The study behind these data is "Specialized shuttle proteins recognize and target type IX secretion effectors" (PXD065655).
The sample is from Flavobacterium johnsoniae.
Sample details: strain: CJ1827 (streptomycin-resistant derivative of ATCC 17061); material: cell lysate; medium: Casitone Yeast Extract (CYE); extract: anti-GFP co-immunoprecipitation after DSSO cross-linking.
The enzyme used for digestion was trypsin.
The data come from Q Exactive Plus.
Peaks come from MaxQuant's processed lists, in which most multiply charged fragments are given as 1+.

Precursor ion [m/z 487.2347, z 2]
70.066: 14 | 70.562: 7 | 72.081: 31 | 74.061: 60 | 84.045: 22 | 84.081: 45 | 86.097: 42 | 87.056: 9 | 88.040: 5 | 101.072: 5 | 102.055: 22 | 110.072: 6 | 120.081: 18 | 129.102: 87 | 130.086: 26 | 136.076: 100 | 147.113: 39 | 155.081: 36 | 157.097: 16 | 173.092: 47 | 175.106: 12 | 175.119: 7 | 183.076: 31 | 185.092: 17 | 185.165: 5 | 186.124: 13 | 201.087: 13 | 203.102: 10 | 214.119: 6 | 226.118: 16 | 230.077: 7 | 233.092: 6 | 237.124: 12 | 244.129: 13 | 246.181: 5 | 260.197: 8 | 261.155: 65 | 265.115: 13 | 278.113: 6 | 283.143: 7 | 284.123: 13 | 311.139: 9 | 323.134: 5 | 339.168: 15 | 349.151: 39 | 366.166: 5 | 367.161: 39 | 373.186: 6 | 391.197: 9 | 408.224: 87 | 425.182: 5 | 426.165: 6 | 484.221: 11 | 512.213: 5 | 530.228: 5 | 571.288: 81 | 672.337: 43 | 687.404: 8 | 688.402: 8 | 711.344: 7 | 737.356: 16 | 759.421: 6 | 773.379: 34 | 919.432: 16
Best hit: EATTYFNK
Confidence in the match: almost certain
Modified residues: none | Molecular formula: C44H64N10O15 | Calculated mass: 972.4553 Da | Precursor mass error: -0.4 ppm | Neutral mass: 972.455 Da | Order not fixed by the main ion series: E1-A2
Identified fragments:
136.076,immonium Y
408.224,y3+
129.102,y1-H2O+
571.288,y4+
261.155,y2+
74.061,immonium T
173.092,a2+
84.081,immonium K-NH3
672.337,y5+
147.113,y1+
773.379,y6+
183.076,b2-H2O+
130.086,y1-NH3+
84.045,immonium E-H2O
102.055,a1+
120.081,immonium F
185.092,internal-TT-H2O
284.123,b3-H2O+
201.087,b2+
244.129,y2-NH3+
175.106,internal-TT-CO
203.102,internal-TT
87.056,immonium N
311.139,internal-YF
391.197,y3-NH3+
283.143,internal-YF-CO
366.166,internal-TTY
425.182,internal-YFN